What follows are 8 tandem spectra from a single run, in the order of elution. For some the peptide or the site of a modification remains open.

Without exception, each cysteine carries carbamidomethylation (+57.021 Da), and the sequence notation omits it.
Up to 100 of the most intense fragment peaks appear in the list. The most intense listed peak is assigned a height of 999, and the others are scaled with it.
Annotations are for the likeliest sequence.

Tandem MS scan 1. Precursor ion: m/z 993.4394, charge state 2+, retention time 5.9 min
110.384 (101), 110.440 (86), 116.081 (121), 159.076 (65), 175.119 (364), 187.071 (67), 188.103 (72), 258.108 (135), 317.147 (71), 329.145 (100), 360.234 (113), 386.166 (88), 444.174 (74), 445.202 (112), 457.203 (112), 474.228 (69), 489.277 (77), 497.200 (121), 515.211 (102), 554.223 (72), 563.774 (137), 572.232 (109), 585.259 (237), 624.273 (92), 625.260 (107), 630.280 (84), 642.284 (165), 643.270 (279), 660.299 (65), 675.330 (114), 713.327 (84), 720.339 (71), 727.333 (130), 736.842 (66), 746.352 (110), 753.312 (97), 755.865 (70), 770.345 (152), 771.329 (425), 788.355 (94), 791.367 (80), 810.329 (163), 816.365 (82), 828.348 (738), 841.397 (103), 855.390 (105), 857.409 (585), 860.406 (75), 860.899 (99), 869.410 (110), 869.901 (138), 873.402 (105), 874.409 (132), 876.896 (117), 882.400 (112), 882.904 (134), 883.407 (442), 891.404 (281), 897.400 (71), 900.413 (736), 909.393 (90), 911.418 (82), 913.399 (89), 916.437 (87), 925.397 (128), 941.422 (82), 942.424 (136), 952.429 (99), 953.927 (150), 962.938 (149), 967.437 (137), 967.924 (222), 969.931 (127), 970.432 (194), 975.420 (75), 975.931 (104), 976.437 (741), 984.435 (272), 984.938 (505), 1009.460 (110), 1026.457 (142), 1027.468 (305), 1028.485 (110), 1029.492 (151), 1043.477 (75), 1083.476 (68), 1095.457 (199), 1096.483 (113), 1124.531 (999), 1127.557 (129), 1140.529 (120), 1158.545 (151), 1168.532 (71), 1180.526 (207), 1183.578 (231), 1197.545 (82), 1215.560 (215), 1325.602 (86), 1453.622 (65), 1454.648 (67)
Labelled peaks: 175.119: y1; 360.234: y3; 489.277: y4; 1158.545: y11; 1215.560: y12; 900.413: y19++; 187.071: b2; 444.174: b5; 515.211: b6; 572.232: b7; 643.270: b8; 771.329: b9; 828.348: b10; 857.409: y8-H2O; 1140.529: y11-H2O; 1197.545: y12-H2O; 1325.602: y13-H2O; 1454.648: y15-NH3; 727.333: y15-H2O++; 891.404: y19-H2O++; 497.200: b6-H2O; 554.223: b7-H2O; 625.260: b8-H2O; 753.312: b9-H2O; 810.329: b10-H2O; 159.076: a2; 984.435: precursor-H2O++; 984.938: precursor-NH3++; 258.108: int P[Oxidation]GS; 329.145: int P[Oxidation]GSA; 386.166: int P[Oxidation]GSAG; 457.203: int P[Oxidation]GSAGA
Plausible peptides:
1) GEP[Oxidation]GSAGAQGP[Oxidation]P[Oxidation]GP[Oxidation]SGEEGKR (0.70)
Precursor neutral mass: 1984.864 Da

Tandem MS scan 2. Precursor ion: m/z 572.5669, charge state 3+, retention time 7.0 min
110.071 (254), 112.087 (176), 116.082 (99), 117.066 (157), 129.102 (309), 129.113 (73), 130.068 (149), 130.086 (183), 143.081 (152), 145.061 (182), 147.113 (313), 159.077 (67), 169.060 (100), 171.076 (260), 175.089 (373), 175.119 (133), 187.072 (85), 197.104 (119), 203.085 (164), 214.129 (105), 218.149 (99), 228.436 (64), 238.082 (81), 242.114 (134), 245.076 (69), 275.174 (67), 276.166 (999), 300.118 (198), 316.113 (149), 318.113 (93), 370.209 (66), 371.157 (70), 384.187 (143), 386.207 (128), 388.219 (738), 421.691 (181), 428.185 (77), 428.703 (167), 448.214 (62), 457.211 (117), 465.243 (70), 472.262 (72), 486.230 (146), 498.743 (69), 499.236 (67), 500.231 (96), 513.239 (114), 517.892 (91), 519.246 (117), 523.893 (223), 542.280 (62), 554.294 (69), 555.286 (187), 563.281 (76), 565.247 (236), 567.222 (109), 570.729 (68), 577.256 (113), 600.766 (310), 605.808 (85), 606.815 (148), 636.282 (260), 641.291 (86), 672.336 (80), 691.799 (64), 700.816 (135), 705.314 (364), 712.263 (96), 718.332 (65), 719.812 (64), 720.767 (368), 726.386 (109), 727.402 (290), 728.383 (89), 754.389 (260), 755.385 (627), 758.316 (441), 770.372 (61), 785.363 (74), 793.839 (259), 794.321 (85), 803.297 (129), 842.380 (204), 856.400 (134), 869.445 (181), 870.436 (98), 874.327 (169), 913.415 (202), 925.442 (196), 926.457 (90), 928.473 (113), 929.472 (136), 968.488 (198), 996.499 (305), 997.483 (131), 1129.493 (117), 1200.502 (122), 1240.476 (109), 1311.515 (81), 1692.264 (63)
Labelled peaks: 175.119: y1; 276.166: y2; 448.214: y4; 577.256: y5; 705.314: y6; 842.380: y7; 421.691: y7++; 913.415: y8; 457.211: y8++; 1129.493: y10; 565.247: y10++; 600.766: y11++; 636.282: y12++; 691.799: y13++; 803.297: b8; 874.327: b9; 720.767: b14++; 712.263: b14-NH3++; 110.071: immonium H; 112.087: immonium R-NH3; 129.113: immonium R
Plausible peptides:
1) M[Oxidation]ADE[Dehydrated]AASEAHQEGDTR (0.55)
2) M[Oxidation]AD[Dehydrated]EAASEAHQEGDTR (0.20)
Precursor neutral mass: 1714.679 Da

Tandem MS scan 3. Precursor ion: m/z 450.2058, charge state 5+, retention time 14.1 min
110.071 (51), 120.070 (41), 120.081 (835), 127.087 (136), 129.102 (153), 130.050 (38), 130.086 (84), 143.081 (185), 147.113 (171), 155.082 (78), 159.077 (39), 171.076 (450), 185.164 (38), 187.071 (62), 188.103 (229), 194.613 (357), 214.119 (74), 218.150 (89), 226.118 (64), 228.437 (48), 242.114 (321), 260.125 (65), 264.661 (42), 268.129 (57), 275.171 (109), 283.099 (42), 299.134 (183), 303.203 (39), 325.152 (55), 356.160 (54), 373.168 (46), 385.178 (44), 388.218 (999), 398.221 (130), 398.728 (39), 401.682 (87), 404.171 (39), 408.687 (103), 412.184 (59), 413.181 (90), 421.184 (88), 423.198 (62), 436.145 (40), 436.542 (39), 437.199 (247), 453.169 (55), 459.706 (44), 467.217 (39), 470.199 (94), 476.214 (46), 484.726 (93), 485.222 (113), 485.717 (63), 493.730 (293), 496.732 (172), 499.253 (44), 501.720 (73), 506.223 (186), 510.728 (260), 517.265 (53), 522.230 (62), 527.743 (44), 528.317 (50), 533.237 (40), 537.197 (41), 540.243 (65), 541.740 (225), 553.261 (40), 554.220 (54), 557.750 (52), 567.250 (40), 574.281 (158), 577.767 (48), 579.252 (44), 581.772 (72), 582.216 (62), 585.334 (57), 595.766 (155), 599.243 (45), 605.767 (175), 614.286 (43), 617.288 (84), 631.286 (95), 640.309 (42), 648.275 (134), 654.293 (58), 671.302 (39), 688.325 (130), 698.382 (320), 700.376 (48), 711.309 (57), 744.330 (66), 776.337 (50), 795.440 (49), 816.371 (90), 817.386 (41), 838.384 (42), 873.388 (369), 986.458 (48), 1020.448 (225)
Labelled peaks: 147.113: y1; 218.150: y2; 275.171: y3; 388.218: y4; 194.613: y4++; 517.265: y5; 574.281: y6; 688.325: y7; 986.458: y10; 493.730: y10++; 557.750: y12++; 614.286: y13++; 187.071: b2; 648.275: b7; 373.168: b8++; 816.371: b9; 408.687: b9++; 873.388: b10; 437.199: b10++; 1020.448: b11; 510.728: b11++; 567.250: b12++; 595.766: b13++; 631.286: b14++; 129.102: y1-H2O; 130.086: y1-NH3; 499.253: y5-H2O; 671.302: y7-NH3; 484.726: y10-H2O++; 485.222: y10-NH3++; 605.767: y13-NH3++; 501.720: b11-H2O++; 159.077: a2; 127.087: int GP-CO; 143.081: int P[Oxidation]G-CO; 155.082: int GP; 171.076: int P[Oxidation]G; 226.118: int GPA; 242.114: int P[Oxidation]GA; 268.129: int GPP[Oxidation]; 299.134: int P[Oxidation]GQ; 325.152: int GPP[Oxidation]G; 412.184: int P[Oxidation]GAP[Oxidation]G; 413.181: int P[Oxidation]GQN; 421.184: int EHGP; 470.199: int P[Oxidation]GQNG; 540.243: int P[Oxidation]GAP[Oxidation]GQ; 599.243: int P[Oxidation]GQNGE; 110.071: immonium H; 120.081: immonium F
Plausible peptides:
1) GEHGPP[Oxidation]GPAGFP[Oxidation]GAP[Oxidation]GQNGEP[Oxidation]GAK (0.70)
Precursor neutral mass: 2245.993 Da

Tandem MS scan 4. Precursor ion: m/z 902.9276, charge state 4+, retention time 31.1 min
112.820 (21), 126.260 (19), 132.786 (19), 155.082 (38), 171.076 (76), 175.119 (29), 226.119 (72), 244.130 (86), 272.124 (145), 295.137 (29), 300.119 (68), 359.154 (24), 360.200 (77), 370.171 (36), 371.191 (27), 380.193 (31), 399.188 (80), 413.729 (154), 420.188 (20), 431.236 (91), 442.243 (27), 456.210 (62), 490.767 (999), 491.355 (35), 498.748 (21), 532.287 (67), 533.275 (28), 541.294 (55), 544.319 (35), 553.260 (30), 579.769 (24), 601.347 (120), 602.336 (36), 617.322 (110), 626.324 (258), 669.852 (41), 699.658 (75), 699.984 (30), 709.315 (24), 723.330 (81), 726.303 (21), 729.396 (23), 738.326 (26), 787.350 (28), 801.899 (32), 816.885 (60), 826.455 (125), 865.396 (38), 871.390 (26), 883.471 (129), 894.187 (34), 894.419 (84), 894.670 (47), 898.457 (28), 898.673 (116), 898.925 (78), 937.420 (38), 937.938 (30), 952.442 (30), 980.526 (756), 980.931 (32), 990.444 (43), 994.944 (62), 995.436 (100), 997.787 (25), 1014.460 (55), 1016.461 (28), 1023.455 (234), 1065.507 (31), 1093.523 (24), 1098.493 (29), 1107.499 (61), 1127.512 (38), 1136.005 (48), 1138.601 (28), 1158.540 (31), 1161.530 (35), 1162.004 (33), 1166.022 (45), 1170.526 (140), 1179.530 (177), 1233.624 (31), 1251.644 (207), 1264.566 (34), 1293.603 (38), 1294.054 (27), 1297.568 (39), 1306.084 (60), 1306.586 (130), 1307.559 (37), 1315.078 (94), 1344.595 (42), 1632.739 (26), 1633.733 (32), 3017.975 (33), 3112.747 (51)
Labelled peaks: 175.119: y1; 360.200: y3; 431.236: y4; 544.319: y5; 601.347: y6; 729.396: y7; 826.455: y8; 413.729: y8++; 883.471: y9; 442.243: y9++; 980.526: y10; 490.767: y10++; 990.444: y33+++; 1179.530: y39+++; 952.442: y21-H2O++; 1158.540: y25-NH3++; 1127.512: b26-H2O++; 1306.084: b30-NH3++; 155.082: int PG; 226.119: int PQ; 380.193: int PGPQ; 1306.586: b30-NH3++ iso1
Plausible peptides:
1) AGDPGLQGPAGAPGEKGEPGDDGPSGSDGPPGPQGLAGQR as its M+1 isotope (0.80)
2) AGDPGLQ[Deamidated]GPAGAPGEKGEPGDDGPSGSDGPPGPQGLAGQR (0.05)
Precursor neutral mass: 3607.681 Da (M+1 peak)

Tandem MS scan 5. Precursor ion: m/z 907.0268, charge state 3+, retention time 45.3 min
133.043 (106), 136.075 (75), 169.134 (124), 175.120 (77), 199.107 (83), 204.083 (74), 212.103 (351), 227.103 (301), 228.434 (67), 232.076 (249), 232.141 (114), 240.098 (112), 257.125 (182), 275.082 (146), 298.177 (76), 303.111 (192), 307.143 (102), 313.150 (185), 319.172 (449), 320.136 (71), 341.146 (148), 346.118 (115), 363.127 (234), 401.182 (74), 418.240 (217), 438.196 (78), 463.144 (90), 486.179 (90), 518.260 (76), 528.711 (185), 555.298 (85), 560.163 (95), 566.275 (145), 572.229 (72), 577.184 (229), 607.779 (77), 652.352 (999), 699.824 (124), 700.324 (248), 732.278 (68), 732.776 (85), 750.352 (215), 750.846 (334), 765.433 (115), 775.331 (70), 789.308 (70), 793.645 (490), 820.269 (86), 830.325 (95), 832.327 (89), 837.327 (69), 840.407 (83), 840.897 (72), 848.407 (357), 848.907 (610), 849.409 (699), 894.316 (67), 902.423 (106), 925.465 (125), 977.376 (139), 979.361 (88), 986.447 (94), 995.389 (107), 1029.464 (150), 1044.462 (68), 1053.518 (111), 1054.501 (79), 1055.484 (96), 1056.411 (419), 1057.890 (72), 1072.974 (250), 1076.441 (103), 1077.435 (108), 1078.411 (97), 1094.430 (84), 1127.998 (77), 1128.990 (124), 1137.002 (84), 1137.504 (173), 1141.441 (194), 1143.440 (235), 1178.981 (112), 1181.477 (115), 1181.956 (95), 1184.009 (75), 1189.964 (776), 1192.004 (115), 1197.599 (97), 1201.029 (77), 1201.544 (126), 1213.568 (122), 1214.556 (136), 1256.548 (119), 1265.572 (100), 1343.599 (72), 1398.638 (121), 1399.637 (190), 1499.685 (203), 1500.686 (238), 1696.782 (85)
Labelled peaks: 307.143: y2; 830.325: y6; 1056.411: y8; 528.711: y8++; 1143.440: y9; 572.229: y9++; 1256.548: y10; 1141.441: y20++; 1189.964: y21++; 212.103: b3; 341.146: b4; 438.196: b5; 750.352: b9; 313.150: a4; 133.043: immonium C(cam); 136.075: immonium Y
Plausible peptides:
1) GGPEPPASGEMDDNSLSPEACYECK with a sodium ion in place of a proton (+21.982 Da) (unlocalised) (0.40)
Precursor neutral mass: 2718.059 Da

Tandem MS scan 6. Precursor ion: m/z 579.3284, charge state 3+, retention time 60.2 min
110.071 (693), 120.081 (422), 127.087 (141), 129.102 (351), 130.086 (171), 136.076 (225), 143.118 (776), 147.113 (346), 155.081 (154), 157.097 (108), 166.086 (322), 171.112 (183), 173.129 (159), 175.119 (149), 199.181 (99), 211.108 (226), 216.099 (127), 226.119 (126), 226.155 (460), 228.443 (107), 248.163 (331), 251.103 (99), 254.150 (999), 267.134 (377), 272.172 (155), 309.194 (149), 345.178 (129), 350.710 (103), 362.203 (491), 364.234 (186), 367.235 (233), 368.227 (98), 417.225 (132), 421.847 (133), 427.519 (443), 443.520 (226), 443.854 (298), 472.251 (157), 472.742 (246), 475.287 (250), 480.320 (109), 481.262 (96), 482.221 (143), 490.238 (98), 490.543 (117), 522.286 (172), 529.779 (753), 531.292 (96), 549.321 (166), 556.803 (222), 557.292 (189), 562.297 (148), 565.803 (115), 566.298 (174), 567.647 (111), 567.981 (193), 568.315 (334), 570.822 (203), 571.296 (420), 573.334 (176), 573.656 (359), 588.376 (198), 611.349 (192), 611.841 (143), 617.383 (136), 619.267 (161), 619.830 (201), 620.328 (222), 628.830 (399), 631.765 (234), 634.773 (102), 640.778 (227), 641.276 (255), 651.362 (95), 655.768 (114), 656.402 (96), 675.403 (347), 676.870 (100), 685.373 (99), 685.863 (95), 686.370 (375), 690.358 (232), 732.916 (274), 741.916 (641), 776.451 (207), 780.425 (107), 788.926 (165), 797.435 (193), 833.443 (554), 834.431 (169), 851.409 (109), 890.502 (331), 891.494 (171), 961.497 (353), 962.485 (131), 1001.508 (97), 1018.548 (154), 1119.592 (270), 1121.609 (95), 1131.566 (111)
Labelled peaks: 147.113: y1; 248.163: y2; 362.203: y3; 475.287: y4; 588.376: y5; 675.403: y6; 776.451: y7; 890.502: y8; 1018.548: y9; 1119.592: y10; 628.830: y11++; 685.373: y12++; 741.916: y13++; 254.150: b2; 367.235: b3; 480.320: b4; 617.383: b5; 309.194: b5++; 531.292: b9++; 129.102: y1-H2O; 130.086: y1-NH3; 345.178: y3-NH3; 1001.508: y9-NH3; 619.830: y11-H2O++; 620.328: y11-NH3++; 676.870: y12-NH3++; 732.916: y13-H2O++; 797.435: y14-NH3++; 350.710: b6-H2O++; 472.251: b8-NH3++; 522.286: b9-H2O++; 1131.566: b10-NH3; 565.803: b10-H2O++; 566.298: b10-NH3++; 226.155: a2; 573.334: precursor-H2O+++; 573.656: precursor-NH3+++; 216.099: int NT; 364.234: int LLH; 110.071: immonium H
Plausible peptides:
1) [Delta:H(2)C(2)]-VQLLHTQNTSLINTK (0.85)
Precursor mass error: +0.3 ppm | Precursor neutral mass: 1734.963 Da

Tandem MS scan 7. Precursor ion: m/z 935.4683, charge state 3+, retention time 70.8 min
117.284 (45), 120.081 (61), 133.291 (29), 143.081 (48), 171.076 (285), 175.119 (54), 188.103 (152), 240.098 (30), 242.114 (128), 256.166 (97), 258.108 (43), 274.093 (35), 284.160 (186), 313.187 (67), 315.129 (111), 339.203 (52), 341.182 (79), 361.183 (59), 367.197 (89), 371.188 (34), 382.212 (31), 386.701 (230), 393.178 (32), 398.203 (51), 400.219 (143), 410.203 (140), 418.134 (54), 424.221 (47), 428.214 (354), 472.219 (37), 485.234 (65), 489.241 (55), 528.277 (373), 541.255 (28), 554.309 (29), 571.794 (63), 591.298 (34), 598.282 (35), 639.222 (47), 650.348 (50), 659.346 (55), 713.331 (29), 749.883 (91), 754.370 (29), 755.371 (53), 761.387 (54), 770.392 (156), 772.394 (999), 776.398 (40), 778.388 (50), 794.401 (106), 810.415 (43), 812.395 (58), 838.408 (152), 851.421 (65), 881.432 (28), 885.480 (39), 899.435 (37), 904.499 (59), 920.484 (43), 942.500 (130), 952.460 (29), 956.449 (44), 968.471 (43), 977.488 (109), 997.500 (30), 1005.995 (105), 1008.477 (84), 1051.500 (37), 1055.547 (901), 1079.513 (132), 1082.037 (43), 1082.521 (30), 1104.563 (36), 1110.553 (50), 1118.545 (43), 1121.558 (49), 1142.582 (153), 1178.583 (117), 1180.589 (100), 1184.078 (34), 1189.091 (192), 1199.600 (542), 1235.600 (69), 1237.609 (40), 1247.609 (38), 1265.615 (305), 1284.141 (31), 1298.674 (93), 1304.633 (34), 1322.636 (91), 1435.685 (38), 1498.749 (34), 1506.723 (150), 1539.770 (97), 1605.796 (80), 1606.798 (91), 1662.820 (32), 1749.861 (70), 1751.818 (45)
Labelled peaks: 175.119: y1; 361.183: y3; 489.241: y4; 659.346: y6; 772.394: y7; 386.701: y7++; 885.480: y8; 942.500: y9; 1055.547: y10; 528.277: y10++; 1142.582: y11; 571.794: y11++; 1199.600: y12; 1298.674: y13; 1539.770: y16; 770.392: y16++; 977.488: y20++; 1005.995: y21++; 1189.091: y25++; 258.108: b3; 315.129: b4; 428.214: b5; 598.282: b7; 794.401: b9; 851.421: b10; 1118.545: b13; 1265.615: b14; 1435.685: b16; 1506.723: b17; 1605.796: b18; 1662.820: b19; 472.219: y4-NH3; 755.371: y7-NH3; 591.298: y12-H2O++; 761.387: y16-H2O++; 1180.589: y25-NH3++; 240.098: b3-H2O; 410.203: b5-H2O; 776.398: b9-H2O; 1247.609: b14-H2O; 400.219: a5; 143.081: int P[Oxidation]G-CO; 171.076: int P[Oxidation]G; 242.114: int P[Oxidation]GA; 284.160: int P[Oxidation]GL; 341.182: int GLP[Oxidation]G; 367.197: int P[Oxidation]GPV; 398.203: int P[Oxidation]GAVG; 424.221: int P[Oxidation]GPVG; 485.234: int P[Oxidation]GAVGS; 120.081: immonium F; 1606.798: b18 iso1
Plausible peptides:
1) GSP[Oxidation]GLP[Oxidation]GPVGPP[Oxidation]GFP[Oxidation]GAVGSP[Oxidation]GLP[Oxidation]GLQGER (0.65)
Precursor neutral mass: 2803.383 Da

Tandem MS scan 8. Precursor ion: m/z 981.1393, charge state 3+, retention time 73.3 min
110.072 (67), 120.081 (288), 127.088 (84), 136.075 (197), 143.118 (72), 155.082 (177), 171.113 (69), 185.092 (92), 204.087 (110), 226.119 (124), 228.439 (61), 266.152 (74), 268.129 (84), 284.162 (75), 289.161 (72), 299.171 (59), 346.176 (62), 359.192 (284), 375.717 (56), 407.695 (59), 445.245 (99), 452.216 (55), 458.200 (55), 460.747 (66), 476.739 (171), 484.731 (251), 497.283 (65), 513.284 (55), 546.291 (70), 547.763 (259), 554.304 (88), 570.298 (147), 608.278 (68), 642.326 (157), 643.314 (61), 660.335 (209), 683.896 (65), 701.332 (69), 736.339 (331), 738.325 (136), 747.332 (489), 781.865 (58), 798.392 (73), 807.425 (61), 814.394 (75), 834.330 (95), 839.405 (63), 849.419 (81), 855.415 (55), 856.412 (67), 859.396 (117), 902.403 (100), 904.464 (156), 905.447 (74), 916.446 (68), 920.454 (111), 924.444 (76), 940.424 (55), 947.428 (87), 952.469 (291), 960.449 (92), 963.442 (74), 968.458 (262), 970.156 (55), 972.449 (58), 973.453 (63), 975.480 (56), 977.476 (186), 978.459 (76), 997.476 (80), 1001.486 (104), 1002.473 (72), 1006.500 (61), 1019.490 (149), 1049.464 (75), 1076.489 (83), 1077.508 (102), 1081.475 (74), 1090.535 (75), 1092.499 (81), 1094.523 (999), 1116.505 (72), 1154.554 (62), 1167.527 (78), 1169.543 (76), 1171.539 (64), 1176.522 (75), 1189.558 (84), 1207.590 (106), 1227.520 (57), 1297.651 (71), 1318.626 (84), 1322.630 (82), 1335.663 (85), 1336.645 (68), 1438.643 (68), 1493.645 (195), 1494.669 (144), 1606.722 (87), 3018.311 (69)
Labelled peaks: 359.192: y4; 839.405: y8; 997.476: y10; 1094.523: y11; 547.763: y11++; 1335.663: y13; 346.176: b3; 445.245: b4; 546.291: b5; 660.335: b6; 977.476: b9; 1092.499: b10; 1493.645: b14; 1606.722: b15; 1318.626: y13-NH3; 916.446: y18-H2O++; 1189.558: y23-H2O++; 642.326: b6-H2O; 643.314: b6-NH3; 960.449: b9-NH3; 1176.522: b11-NH3; 171.113: a2; 284.162: int PSV; 299.171: int GIQ; 608.278: int PGTSHQ; 110.072: immonium H; 120.081: immonium F; 136.075: immonium Y
Plausible peptides:
1) TPFVTNPGYDTENGIQLPGTSHQQPSVG (0.99)
Precursor mass error: +2.4 ppm | Precursor neutral mass: 2940.396 Da | Specificity: one end was not made by the enzyme

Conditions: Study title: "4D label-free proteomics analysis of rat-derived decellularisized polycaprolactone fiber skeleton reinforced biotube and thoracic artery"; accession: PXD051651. The sample originates from Rattus norvegicus. Recorded for this sample: material: decellularized polycaprolactone fiber reinforced biotube. Proteins were cut into peptides with trypsin. Run on Orbitrap Fusion, fragmented with HCD.